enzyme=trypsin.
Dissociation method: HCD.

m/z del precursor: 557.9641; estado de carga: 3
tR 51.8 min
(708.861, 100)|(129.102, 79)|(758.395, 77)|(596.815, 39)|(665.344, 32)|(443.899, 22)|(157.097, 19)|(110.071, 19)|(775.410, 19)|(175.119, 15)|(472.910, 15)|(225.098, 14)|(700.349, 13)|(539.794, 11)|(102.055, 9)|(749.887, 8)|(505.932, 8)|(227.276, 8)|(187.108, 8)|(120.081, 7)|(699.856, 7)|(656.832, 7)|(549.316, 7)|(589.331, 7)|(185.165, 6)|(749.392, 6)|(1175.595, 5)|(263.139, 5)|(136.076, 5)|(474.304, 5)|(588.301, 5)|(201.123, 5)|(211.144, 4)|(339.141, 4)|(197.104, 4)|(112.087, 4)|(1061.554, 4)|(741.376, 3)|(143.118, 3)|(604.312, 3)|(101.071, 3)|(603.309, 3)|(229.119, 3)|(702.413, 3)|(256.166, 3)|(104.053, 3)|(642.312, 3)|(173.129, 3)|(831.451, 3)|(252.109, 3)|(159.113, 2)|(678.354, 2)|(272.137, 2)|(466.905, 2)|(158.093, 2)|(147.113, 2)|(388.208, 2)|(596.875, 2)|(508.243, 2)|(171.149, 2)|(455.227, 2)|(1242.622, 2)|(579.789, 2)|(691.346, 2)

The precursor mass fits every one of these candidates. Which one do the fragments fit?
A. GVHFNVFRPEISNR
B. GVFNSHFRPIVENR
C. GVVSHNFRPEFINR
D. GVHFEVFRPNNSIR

Choice C (GVVSHNFRPEFINR). b and y ion matches: 4 for A, 5 for B, 13 for C and 5 for D.

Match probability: 99%
Ions assigned: 175.12 -> y1 | 549.32 -> y4 | 678.35 -> y5 | 775.41 -> y6 | 388.21 -> y6^2+ | 539.79 -> y8^2+ | 596.82 -> y9^2+ | 665.34 -> y10^2+ | 708.86 -> y11^2+ | 472.91 -> y11^3+ | 758.40 -> y12^2+ | 505.93 -> y12^3+ | 157.10 -> b2 | 256.17 -> b3 | 741.38 -> b7 | 158.09 -> y1-NH3 | 272.14 -> y2-NH3 | 1061.55 -> y8-NH3 | 1175.60 -> y9-NH3 | 588.30 -> y9-NH3^2+ | 656.83 -> y10-NH3^2+ | 699.86 -> y11-H2O^2+ | 700.35 -> y11-NH3^2+ | 749.89 -> y12-NH3^2+ | 129.10 -> a2 | 159.11 -> internal-VS-CO | 187.11 -> internal-VS | 197.10 -> internal-SH-CO | 225.10 -> internal-SH | 252.11 -> internal-HN | 339.14 -> internal-SHN | 102.06 -> E immonium | 110.07 -> H immonium | 112.09 -> R-NH3 immonium | 120.08 -> F immonium